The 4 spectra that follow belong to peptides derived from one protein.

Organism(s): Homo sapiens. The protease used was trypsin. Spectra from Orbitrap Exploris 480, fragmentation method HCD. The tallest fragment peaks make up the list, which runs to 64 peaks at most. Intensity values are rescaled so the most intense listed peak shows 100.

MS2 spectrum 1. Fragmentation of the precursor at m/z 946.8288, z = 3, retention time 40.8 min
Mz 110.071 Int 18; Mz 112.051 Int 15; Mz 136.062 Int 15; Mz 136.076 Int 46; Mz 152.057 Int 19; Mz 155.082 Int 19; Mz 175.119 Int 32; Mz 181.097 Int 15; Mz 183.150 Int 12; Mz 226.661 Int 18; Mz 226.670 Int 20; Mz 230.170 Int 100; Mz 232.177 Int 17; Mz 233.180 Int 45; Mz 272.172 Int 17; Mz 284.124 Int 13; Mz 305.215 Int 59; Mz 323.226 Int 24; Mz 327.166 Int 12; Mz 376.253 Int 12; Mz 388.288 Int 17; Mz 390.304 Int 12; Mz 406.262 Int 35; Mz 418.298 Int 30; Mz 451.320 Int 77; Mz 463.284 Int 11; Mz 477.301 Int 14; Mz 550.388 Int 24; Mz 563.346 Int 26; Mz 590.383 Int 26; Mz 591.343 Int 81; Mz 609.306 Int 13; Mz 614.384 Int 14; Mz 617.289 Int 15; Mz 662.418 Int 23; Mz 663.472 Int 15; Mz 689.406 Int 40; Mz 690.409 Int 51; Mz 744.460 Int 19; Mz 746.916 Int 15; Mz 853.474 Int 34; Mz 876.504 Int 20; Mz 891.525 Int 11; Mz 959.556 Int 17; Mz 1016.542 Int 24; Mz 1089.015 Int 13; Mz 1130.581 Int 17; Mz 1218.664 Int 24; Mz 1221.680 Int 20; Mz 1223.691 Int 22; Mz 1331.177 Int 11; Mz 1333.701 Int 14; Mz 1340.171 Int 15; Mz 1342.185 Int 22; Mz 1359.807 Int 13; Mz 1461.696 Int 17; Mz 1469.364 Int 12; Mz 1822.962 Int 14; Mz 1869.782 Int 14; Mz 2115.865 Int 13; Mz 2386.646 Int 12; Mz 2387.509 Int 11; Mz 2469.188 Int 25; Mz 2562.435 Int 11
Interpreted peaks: 136.076 is imm Y; 305.215 is whole tag; 406.262 is b1+; 451.320 is y1+; 463.284 is b2+; 550.388 is y2+; 563.346 is a3+; 591.343 is b3+; 662.418 is a4+; 663.472 is y3+; 689.406 is y10++; 690.409 is b4+; 746.916 is y11++; 853.474 is b5+; 1016.542 is b6+; 1130.581 is b7+; 1822.962 is y14+
Proposed peptide: [TMTpro]-TGQVYYNTDDEREGGSVLVK[TMTpro]
Probability correct: 99%

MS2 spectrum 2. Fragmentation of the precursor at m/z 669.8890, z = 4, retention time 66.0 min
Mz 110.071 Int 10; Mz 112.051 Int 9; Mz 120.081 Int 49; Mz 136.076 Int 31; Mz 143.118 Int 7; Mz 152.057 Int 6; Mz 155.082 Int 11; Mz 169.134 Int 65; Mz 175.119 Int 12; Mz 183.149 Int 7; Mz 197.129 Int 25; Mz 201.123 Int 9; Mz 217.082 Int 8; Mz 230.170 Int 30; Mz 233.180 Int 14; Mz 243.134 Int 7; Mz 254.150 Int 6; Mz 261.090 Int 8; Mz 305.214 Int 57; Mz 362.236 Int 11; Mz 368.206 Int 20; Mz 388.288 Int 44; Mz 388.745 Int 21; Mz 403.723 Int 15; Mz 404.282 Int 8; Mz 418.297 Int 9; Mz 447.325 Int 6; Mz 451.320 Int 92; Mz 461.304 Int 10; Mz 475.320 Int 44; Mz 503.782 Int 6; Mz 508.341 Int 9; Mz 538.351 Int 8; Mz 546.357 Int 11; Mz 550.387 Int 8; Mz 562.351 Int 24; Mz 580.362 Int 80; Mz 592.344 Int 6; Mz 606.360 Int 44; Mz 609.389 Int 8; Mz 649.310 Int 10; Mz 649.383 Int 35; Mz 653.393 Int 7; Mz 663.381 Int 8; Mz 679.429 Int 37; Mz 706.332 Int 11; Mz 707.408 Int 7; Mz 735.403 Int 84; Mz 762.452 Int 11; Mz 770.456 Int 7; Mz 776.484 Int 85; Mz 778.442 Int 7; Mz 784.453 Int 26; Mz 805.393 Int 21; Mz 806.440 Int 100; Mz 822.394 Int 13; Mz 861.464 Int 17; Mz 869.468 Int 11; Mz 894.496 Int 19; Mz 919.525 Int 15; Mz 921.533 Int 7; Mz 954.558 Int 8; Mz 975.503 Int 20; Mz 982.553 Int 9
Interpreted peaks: 136.076 is imm Y; 169.134 is int(PV-CO); 197.129 is int(PV); 201.123 is int(IS); 217.082 is int(SE); 261.090 is int(ME); 305.214 is whole tag; 362.236 is b1+; 388.745 is y4++; 447.325 is a2+; 451.320 is y1+; 475.320 is b2+; 562.351 is y2-H2O+; 580.362 is y2+; 606.360 is b3+; 649.383 is int(SEK[TMTpro]); 653.393 is int(K[TMTpro]YG); 679.429 is y3+; 707.408 is a4+; 735.403 is b4+; 776.484 is y4+; 778.442 is a5+; 784.453 is b9++; 806.440 is b5+; 894.496 is b11++; 919.525 is b6+
Proposed peptide: [TMTpro]-GLMEAISEK[TMTpro]YGLPVEK[TMTpro]
Probability correct: 99%

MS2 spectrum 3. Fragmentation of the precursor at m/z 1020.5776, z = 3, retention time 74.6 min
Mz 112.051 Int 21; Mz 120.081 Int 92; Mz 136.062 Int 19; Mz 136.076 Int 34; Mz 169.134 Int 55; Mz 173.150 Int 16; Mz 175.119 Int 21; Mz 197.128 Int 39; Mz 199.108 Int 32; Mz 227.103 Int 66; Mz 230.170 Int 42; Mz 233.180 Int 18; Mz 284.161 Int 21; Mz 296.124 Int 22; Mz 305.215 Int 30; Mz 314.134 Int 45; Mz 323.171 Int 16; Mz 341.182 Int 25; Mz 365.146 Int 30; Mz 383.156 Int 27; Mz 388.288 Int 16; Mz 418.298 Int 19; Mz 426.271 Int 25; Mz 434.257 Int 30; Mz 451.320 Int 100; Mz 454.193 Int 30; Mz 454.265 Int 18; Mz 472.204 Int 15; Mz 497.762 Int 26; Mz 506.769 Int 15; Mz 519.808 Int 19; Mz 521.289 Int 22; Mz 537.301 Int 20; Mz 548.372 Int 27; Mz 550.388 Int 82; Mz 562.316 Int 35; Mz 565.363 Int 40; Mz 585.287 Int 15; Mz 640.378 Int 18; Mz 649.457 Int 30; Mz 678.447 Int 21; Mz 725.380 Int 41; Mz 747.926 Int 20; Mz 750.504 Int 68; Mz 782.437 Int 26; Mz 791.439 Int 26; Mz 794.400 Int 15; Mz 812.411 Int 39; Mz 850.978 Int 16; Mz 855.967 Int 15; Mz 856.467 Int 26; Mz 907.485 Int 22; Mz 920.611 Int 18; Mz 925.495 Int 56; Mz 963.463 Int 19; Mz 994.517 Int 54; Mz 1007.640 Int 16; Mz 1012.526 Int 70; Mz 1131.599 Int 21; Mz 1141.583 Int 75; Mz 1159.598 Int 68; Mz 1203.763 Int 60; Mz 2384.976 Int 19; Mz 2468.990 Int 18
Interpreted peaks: 120.081 is imm F; 136.076 is imm Y; 169.134 is int(PV-CO); 197.128 is int(PV); 199.108 is int(PE-CO); 227.103 is int(PE); 284.161 is int(PVS); 296.124 is int(PES-H2O); 305.215 is whole tag; 314.134 is int(PES); 341.182 is int(PVSG); 434.257 is b1+; 451.320 is y1+; 454.265 is int(PVSGI); 472.204 is int(PESSA); 550.388 is y2+; 562.316 is b2+; 585.287 is int(PESSAI); 649.457 is y3+; 725.380 is b3+; 750.504 is y4+; 794.400 is b4-H2O+; 812.411 is b4+; 907.485 is b5-H2O+; 920.611 is y6+; 925.495 is b5+; 994.517 is b6-H2O+; 1007.640 is y7+; 1012.526 is b6+; 1131.599 is a7+; 1141.583 is b7-H2O+; 1159.598 is b7+; 1203.763 is y9+
Proposed peptide: [TMTpro]-EQYSISFPESSAIIPVSGITVVK[TMTpro]
Probability correct: 99%

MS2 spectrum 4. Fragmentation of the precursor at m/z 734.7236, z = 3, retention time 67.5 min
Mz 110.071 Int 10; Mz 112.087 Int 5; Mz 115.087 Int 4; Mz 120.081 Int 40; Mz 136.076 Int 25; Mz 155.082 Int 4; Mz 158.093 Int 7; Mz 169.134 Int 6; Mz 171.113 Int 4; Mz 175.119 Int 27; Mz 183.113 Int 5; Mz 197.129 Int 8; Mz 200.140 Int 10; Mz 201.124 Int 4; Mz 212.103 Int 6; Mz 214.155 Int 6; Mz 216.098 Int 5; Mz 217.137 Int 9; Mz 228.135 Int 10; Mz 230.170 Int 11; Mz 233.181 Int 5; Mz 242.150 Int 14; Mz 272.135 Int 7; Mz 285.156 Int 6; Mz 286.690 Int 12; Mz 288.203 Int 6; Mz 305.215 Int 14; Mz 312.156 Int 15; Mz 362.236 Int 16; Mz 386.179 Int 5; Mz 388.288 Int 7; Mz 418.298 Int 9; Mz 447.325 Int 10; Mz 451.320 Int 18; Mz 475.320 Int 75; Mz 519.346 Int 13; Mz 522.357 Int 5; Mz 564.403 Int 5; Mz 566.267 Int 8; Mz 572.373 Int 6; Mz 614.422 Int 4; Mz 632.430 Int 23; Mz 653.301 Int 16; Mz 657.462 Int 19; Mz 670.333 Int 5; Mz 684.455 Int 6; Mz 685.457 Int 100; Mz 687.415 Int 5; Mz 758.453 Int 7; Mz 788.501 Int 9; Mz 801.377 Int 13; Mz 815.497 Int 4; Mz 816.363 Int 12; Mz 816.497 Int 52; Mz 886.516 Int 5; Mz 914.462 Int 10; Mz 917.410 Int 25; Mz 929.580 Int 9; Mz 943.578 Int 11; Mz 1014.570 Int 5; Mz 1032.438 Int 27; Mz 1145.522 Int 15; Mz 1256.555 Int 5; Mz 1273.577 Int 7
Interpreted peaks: 112.087 is imm R-NH3; 136.076 is imm Y; 158.093 is y1-NH3+; 175.119 is y1+; 214.155 is int(IQ-CO); 242.150 is int(IQ); 272.135 is y2-NH3+; 305.215 is whole tag; 362.236 is b1+; 386.179 is y3-NH3+; 447.325 is a2+; 475.320 is b2+; 566.267 is y4+; 572.373 is b3+; 653.301 is y5+; 657.462 is a4+; 685.457 is b4+; 788.501 is a5+; 816.363 is y6+; 816.497 is b5+; 917.410 is y7+; 929.580 is b6+; 1032.438 is y8+; 1145.522 is y9+; 1256.555 is y10-NH3+; 1273.577 is y10+
Proposed peptide: [TMTpro]-GLPLMIQIDTYSYNNR
Probability correct: 99%

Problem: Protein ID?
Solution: Grainyhead-like protein 2 homolog (GRHL2, Q6ISB3).

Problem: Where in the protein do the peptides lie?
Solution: EQYSISFPESSAIIPVSGITVVK (137-159), GLPLMIQIDTYSYNNR (386-401), TGQVYYNTDDEREGGSVLVK (493-512), GLMEAISEKYGLPVEK (562-577).

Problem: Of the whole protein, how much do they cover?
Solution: They cover 75 of 625 residues (12%).